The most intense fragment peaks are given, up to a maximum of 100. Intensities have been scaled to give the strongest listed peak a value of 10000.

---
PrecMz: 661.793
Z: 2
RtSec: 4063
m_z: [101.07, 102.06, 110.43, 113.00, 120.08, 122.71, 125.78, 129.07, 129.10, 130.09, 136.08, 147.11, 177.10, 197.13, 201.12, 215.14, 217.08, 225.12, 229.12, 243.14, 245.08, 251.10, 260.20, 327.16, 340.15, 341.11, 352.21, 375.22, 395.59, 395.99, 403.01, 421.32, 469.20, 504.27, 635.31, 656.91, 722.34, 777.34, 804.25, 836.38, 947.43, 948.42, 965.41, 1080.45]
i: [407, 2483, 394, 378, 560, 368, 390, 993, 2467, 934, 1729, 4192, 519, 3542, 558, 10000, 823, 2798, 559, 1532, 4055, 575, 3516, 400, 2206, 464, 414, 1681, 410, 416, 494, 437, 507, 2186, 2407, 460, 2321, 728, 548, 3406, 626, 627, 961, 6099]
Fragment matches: 102.06: a1 | 129.10: y1-H2O | 130.09: y1-NH3 | 147.11: y1 | 201.12: ID-CO internal | 215.14: a2 | 217.08: DE-CO internal | 225.12: b2-H2O | 229.12: ID internal | 243.14: b2 | 245.08: DE internal | 260.20: y2 | 340.15: b3-H2O | 375.22: y3 | 469.20: b4-H2O | 504.27: y4 | 635.31: y5 | 722.34: y6 | 836.38: y7 | 947.43: y8-H2O | 948.42: y8-H2O 13C | 965.41: y8 | 1080.45: y9
Likeliest peptide: EIDENSMEDIK (confidence 0.99)
Elemental formula: C53H87N13O24S
Calculated mass: 1321.5708 Da
From protein: Chloride intracellular channel protein 4 (CLIC4, Q9Y696)
Protein positions: 162-172
Taxon: Homo sapiens
Order taken from the database: E1-I2

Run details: Sample source (organism): Homo sapiens. Sample details: material: cell line. The peptide ions were fragmented by HCD.